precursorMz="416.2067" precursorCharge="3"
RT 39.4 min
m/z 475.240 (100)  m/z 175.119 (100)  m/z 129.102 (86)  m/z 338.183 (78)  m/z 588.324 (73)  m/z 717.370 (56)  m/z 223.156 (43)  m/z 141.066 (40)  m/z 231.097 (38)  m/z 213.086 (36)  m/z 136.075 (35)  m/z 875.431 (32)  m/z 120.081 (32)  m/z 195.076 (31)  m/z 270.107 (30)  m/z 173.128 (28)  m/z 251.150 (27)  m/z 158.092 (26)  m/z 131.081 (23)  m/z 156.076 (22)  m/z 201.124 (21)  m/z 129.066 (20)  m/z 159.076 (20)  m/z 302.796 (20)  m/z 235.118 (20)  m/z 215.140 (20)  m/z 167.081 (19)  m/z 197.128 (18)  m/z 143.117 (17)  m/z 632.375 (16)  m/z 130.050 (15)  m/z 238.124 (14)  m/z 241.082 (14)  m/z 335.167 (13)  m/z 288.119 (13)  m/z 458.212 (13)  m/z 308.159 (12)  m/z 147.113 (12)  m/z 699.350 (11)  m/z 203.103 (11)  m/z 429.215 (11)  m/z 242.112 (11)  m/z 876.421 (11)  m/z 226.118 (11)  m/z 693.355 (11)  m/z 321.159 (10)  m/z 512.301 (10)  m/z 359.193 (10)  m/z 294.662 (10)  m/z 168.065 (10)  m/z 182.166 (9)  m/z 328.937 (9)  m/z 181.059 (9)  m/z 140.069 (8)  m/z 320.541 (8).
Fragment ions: 475.240 y(3), 175.119 y(1), 338.183 y(2), 588.324 y(4), 717.370 y(5), 223.156 int(LH-CO), 141.066 int(GT-H2O), 231.097 a(2), 136.075 immonium Y, 875.431 y(7), 270.107 int(GTE-H2O), 251.150 int(LH), 158.092 y(1)-NH3, 131.081 int(GT-CO), 159.076 int(GT), 238.124 y(3)++, 241.082 b(2)-H2O, 288.119 int(GTE), 458.212 y(3)-NH3, 699.350 y(5)-H2O, 429.215 y(7)-H2O++, 321.159 y(2)-NH3, 359.193 y(5)++, 294.662 y(4)++
Likeliest peptide: EELGTELHYR
Assignment confidence: 0.99
Not ruled out: -
Formula: C54H83N15O19 | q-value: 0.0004 | Order not fixed by the main ion series: E1-L3, G4-T5

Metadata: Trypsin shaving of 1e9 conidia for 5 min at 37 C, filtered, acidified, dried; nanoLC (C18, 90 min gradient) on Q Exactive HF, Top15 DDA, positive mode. Experimental condition: material: conidial surface peptides (trypsin shaving); medium: potato dextrose agar. Enzymatic digestion was performed using trypsin. Instrument for these spectra: Q Exactive HF.